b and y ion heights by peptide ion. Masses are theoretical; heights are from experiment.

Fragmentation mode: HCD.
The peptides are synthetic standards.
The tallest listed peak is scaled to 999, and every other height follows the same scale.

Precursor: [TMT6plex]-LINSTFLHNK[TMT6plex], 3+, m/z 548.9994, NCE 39
'314.192': 509 y3(2+)
'343.254': 180 b1
'370.734': 120 y4(2+)
'376.276': 390 y1
'444.269': 40 y5(2+)
'456.338': 190 b2
'490.319': 999 y2
'570.381': 200 b3
'595.330': 30 y8(2+)
'627.378': 609 y3
'657.413': 190 b4
'740.462': 400 y4
'758.461': 490 b5
'887.530': 140 y5
'905.529': 390 b6
'1018.613': 200 b7

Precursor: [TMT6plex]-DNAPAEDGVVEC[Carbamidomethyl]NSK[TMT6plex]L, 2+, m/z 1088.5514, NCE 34
'345.197': 639 b1
'459.240': 909 b2
'489.360': 240 y2
'530.277': 999 b3
'576.392': 230 y3
'627.330': 100 b4
'690.435': 150 y4
'698.367': 140 b5
'823.917': 20 y13(2+)
'827.410': 150 b6
'850.465': 240 y5
'942.437': 430 b7
'979.508': 240 y6
'999.458': 120 b8
'1023.004': 50 b15(2+)
'1078.576': 190 y7
'1098.526': 140 b9
'1177.645': 20 y8
'1197.595': 70 b10
'1234.666': 300 y9
'1326.637': 50 b11
'1349.693': 80 y10
'1478.736': 30 y11
'1600.711': 20 b13
'1646.826': 140 y13
'1717.863': 20 y14

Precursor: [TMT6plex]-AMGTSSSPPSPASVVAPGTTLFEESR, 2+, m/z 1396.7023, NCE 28
'175.119': 40 y1
'262.151': 130 y2
'301.207': 70 b1
'391.194': 90 y3
'432.248': 80 b2
'489.269': 60 b3
'520.236': 60 y4
'590.317': 140 b4
'667.305': 50 y5
'677.349': 120 b5
'764.381': 210 b6
'780.389': 80 y6
'851.413': 999 b7
'881.436': 50 y7
'971.499': 350 y19(2+)
'1132.551': 270 b10
'1136.558': 909 y10
'1207.595': 430 y11
'1246.602': 50 y25(2+)
'1300.641': 90 b12
'1306.664': 180 y12
'1387.672': 639 b13
'1405.732': 40 y13
'1486.741': 160 b14
'1492.764': 40 y14
'1585.809': 260 b15
'1656.846': 370 b16
'1660.854': 120 y16
'1941.992': 180 y19

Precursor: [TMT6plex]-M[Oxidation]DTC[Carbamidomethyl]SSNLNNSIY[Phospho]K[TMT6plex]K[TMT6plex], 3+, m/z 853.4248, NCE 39
'367.270': 160 y2(2+)
'376.276': 999 y1
'377.206': 130 b1
'488.785': 220 y3(2+)
'492.233': 170 b2
'545.327': 180 y4(2+)
'588.843': 430 y5(2+)
'593.280': 120 b3
'645.865': 280 y6(2+)
'702.886': 210 y7(2+)
'733.534': 290 y2
'753.311': 130 b4
'759.428': 230 y8(2+)
'816.450': 100 y9(2+)
'840.343': 70 b5
'859.966': 100 y10(2+)
'903.482': 50 y11(2+)
'976.563': 210 y3
'983.497': 90 y12(2+)
'1034.021': 90 y13(2+)
'1041.418': 120 b7
'1089.647': 70 y4
'1091.534': 110 y14(2+)
'1176.679': 100 y5
'1404.765': 50 y7

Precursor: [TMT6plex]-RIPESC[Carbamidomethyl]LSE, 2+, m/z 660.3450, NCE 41
'148.060': 300 y1
'235.092': 529 y2
'363.229': 310 b4(2+)
'386.271': 480 b1
'406.745': 310 b5(2+)
'486.760': 999 b6(2+)
'499.355': 120 b2
'543.302': 190 b7(2+)
'586.818': 150 b8(2+)
'725.451': 150 b4
'812.483': 110 b5
'972.513': 210 b6

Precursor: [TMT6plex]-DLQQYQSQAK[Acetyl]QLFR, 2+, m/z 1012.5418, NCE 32
'175.119': 380 y1
'322.187': 110 y2
'345.197': 999 b1
'435.271': 120 y3
'458.281': 390 b2
'563.330': 90 y4
'586.340': 609 b3
'714.398': 450 b4
'733.436': 90 y5
'804.473': 120 y6
'877.462': 230 b5
'932.531': 50 y7
'1005.520': 280 b6
'1019.563': 180 y8
'1092.552': 50 b7
'1147.622': 140 y9
'1220.611': 60 b8
'1291.648': 100 b9
'1310.685': 170 y10
'1438.744': 60 y11
'1461.754': 30 b10
'1566.802': 30 y12

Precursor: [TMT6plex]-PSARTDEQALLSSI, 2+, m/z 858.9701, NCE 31
'132.102': 40 y1
'219.134': 140 y2
'306.166': 90 y3
'414.255': 30 b2
'419.250': 20 y4
'493.759': 70 b7(2+)
'557.788': 80 b8(2+)
'593.307': 420 b9(2+)
'649.849': 989 b10(2+)
'706.391': 999 b11(2+)
'749.907': 609 b12(2+)
'793.423': 260 b13(2+)
'857.468': 140 b6
'860.472': 100 y8
'986.510': 30 b7
'1114.569': 20 b8
'1185.606': 60 b9
'1298.690': 90 b10
'1411.774': 60 b11

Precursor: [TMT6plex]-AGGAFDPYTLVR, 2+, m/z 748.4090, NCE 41
'175.119': 999 y1
'274.187': 120 y2
'301.207': 400 b1
'358.229': 180 b2
'387.271': 130 y3
'415.250': 270 b3
'486.287': 599 b4
'488.319': 90 y4
'633.356': 350 b5
'651.382': 60 y5
'845.435': 50 b7
'863.462': 20 y7
'1008.499': 70 b8
'1081.568': 30 y9
'1109.547': 30 b9
'1138.589': 10 y10
'1195.611': 50 y11

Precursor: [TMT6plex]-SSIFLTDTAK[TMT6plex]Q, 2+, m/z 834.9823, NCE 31
'317.202': 213 b1
'404.234': 393 b2
'504.334': 246 y2
'517.318': 590 b3
'575.371': 180 y3
'664.387': 704 b4
'676.419': 835 y4
'761.948': 999 b10(2+)
'777.471': 524 b5
'791.446': 328 y5
'878.518': 229 b6
'892.494': 655 y6
'993.545': 786 b7
'1005.578': 459 y7
'1094.593': 164 b8
'1152.646': 639 y8
'1165.630': 147 b9
'1265.730': 147 y9
'1352.762': 197 y10

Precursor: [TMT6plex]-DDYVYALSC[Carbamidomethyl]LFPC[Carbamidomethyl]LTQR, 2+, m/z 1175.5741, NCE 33
'175.119': 170 y1
'303.178': 50 y2
'345.197': 230 b1
'404.225': 60 y3
'460.224': 999 b2
'517.309': 60 y4
'623.287': 639 b3
'677.340': 40 y5
'722.356': 749 b4
'774.393': 589 y6
'885.419': 549 b5
'921.461': 230 y7
'956.456': 609 b6
'1034.545': 120 y8
'1069.540': 330 b7
'1156.572': 120 b8
'1194.576': 180 y9
'1281.608': 500 y10
'1316.603': 120 b9
'1394.692': 360 y11
'1429.687': 150 b10
'1465.729': 410 y12
'1576.755': 160 b11
'1628.792': 420 y13
'1727.861': 110 y14
'1890.924': 180 y15

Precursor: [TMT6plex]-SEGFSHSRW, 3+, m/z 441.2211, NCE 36
'205.097': 30 y1
'293.148': 140 y4(2+)
'317.202': 120 b1
'336.664': 50 y5(2+)
'361.198': 50 y2
'438.709': 10 y7(2+)
'446.245': 410 b2
'448.230': 490 y3
'503.266': 999 b3
'559.283': 10 b8(2+)
'585.289': 290 y4
'650.335': 260 b4
'672.321': 250 y5
'737.367': 110 b5
'819.390': 20 y6
'876.411': 30 y7

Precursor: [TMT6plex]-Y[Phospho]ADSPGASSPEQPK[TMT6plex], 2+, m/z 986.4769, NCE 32
'376.276': 80 y1
'473.328': 999 y2
'544.237': 80 b2
'601.387': 170 y3
'613.833': 30 y10(2+)
'659.264': 739 b3
'730.430': 20 y4
'746.296': 240 b4
'827.482': 330 y5
'843.349': 20 b5
'900.370': 50 b6
'914.514': 120 y6
'971.407': 120 b7
'1001.547': 110 y7
'1058.439': 30 b8
'1072.584': 40 y8
'1129.605': 40 y9
'1145.471': 40 b9
'1226.658': 180 y10
'1313.690': 230 y11
'1371.567': 80 b11
'1428.717': 30 y12
'1499.625': 140 b12